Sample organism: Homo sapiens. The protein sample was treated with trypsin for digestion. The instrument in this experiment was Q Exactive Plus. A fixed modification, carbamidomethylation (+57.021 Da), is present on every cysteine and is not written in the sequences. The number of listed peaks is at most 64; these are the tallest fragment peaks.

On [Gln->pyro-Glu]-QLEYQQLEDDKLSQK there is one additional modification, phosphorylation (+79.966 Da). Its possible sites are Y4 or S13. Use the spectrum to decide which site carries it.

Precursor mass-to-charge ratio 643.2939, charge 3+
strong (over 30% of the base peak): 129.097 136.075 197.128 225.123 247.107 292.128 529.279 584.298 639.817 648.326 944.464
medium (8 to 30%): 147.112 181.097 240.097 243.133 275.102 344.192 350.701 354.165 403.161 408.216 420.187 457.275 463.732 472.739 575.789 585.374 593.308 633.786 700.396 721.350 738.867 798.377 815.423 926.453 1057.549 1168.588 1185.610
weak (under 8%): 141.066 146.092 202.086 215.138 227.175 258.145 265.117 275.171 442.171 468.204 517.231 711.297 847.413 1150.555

The ions y(3) at 442.171, b(4) at 517.231 and y(6) at 798.377 fit S13 and not Y4. Modified at S13: [Gln->pyro-Glu]-QLEYQQLEDDKLS[Phospho]QK.

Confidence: almost certain
Peak labels: 136.075 (imm. Y) | 197.128 (a(2)) | 529.279 (y(9)-H3PO4(2+)) | 225.123 (b(2)) | 944.464 (y(8)-H3PO4) | 292.128 (int(YQ)) | 815.423 (y(7)-H3PO4) | 354.165 (b(3)) | 1057.549 (y(9)-H3PO4) | 700.396 (y(6)-H3PO4) | 457.275 (y(4)-H3PO4) | 738.867 (y(12)-H3PO4(2+)) | 585.374 (y(5)-H3PO4) | 472.739 (y(8)-H3PO4(2+)) | 408.216 (y(7)-H3PO4(2+)) | 593.308 (y(10)-H3PO4(2+)) | 350.701 (y(6)-H3PO4(2+)) | 147.112 (y(1)) | 344.192 (y(3)-H3PO4) | 420.187 (int(YQQ)) | 1185.610 (y(10)-H3PO4) | 798.377 (y(6)) | 633.786 (y(10)-NH3(2+)) | 243.133 (int(LE)) | 215.138 (int(LE-CO)) | 517.231 (b(4)) | 442.171 (y(3)) | 258.145 (y(2)-NH3) | 275.171 (y(2))